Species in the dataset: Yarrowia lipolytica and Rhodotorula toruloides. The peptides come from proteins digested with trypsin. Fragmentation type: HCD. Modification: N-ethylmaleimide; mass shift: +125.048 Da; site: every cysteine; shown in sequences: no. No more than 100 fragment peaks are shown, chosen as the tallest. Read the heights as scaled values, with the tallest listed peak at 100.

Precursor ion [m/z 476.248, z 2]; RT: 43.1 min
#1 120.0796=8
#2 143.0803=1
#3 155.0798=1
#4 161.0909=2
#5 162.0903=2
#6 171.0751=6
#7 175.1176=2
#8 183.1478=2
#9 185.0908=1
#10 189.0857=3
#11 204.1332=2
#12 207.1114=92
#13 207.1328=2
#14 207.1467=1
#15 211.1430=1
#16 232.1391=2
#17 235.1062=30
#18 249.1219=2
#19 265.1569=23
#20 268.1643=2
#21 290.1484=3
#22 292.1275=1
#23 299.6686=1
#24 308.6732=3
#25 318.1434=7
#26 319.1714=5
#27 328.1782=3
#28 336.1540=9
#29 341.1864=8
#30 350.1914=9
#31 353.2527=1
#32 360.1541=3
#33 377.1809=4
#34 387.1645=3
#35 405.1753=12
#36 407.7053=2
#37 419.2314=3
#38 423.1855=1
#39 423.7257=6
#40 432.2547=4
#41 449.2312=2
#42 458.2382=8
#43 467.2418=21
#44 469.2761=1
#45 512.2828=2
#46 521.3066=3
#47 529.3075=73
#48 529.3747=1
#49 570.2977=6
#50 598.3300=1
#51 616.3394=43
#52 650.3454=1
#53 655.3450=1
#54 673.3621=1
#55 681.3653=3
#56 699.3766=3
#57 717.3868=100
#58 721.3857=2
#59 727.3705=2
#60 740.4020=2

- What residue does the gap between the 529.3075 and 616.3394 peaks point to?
  With a residue mass of 87.0320, serine (S) matches the gap of 87.0319.

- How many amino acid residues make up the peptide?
  9 amino acid residues.

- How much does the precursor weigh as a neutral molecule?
  Using (m/z − 1.00728) × 2, the mass is 950.481 Da.

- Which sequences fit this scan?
  1. SFTSPLSGR, probability 0.99

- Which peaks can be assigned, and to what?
  y1	175.1176
y2	232.1391
y3	319.1714
y4	432.2547
y5	529.3075
y5^2+	265.1569
y6	616.3394
y6^2+	308.6732
y7	717.3868
b2	235.1062
b3	336.1540
b4	423.1855
y5-17	512.2828
y6-18	598.3300
y6-18^2+	299.6686
y7-18	699.3766
y7-18^2+	350.1914
y8-18^2+	423.7257
b3-18	318.1434
b4-18	405.1753
a2	207.1114
parent-18^2+	467.2418
TS-28 internal	161.0909
TS-18 internal	171.0751
PL-28 internal	183.1478
SP internal	185.0908
TS internal	189.0857
PL internal	211.1430
FT internal	249.1219
Imm-F	120.0796

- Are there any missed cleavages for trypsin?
  There are none.